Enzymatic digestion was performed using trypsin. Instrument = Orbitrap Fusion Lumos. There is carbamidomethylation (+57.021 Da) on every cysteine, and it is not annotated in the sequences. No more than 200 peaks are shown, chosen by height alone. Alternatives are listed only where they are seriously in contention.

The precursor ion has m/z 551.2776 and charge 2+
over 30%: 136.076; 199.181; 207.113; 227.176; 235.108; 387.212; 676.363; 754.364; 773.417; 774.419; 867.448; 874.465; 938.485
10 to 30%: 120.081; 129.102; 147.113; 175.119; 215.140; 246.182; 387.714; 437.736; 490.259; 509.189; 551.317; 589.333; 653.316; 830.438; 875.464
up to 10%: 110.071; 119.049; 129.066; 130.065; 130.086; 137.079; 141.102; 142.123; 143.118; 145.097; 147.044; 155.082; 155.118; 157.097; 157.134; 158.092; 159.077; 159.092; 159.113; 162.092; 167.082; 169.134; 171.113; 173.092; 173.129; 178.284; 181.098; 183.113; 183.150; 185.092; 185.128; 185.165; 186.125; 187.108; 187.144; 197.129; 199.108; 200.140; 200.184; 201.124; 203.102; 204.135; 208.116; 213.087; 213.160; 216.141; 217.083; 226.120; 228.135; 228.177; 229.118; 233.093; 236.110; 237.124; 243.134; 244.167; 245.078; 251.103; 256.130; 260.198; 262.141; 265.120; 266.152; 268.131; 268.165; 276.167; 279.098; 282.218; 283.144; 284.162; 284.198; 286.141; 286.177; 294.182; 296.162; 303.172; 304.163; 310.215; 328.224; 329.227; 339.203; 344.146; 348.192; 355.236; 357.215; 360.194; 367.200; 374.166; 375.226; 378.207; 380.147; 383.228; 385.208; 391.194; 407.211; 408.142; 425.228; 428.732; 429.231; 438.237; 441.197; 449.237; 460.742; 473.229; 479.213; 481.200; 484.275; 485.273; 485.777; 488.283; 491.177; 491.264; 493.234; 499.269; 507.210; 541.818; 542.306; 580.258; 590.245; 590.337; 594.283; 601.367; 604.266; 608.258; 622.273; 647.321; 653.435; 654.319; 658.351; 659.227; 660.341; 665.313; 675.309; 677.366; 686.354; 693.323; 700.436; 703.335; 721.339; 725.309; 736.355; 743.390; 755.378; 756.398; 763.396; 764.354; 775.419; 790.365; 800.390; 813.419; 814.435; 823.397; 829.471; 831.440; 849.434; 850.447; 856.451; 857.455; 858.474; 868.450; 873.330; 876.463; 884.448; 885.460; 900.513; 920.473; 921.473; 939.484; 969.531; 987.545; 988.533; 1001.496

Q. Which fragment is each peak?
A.
129.102 → y1-H2O
130.086 → y1-NH3
136.076 → imm(Y)
137.079 → imm(Y) M+1
147.113 → y1
157.134 → internal AL-CO
185.128 → internal AL
187.144 → internal LT-CO
197.129 → internal LT-H2O
201.124 → internal EV-CO
207.113 → a2
208.116 → a2 M+1
215.140 → internal LT
216.141 → internal LT M+1
217.083 → internal DE-CO
229.118 → internal EV
235.108 → b2
236.110 → b2 M+1
237.124 → internal TY-CO
245.078 → internal DE
246.182 → y2
251.103 → internal YD-CO
265.120 → internal TY
268.165 → internal ALT-H2O
279.098 → internal YD
286.177 → internal ALT
344.146 → internal DEV
348.192 → b3
357.215 → y3-H2O
375.226 → y3
380.147 → internal TYD
408.142 → internal YDE
449.237 → b4
460.742 → y8-H2O^2+
473.229 → y4-NH3
493.234 → internal LTYD
507.210 → internal YDEV
509.189 → internal TYDE
653.316 → y5
654.319 → y5 M+1
736.355 → y6-H2O
754.364 → y6
849.434 → y7-H2O
867.448 → y7
868.450 → y7 M+1
920.473 → y8-H2O
921.473 → y8-H2O M+1
938.485 → y8
939.484 → y8 M+1

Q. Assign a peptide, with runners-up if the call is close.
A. YALTYDEVK
Posterior probability: 99%
Probably co-isolated: LITPSVVSER (2+, m/z 550.82): y1 175.119, b2 227.176, y2 304.163, b3 328.224, y3 391.194, y5 589.333, y6 676.363, y7 773.417, y8 874.465, y9 987.545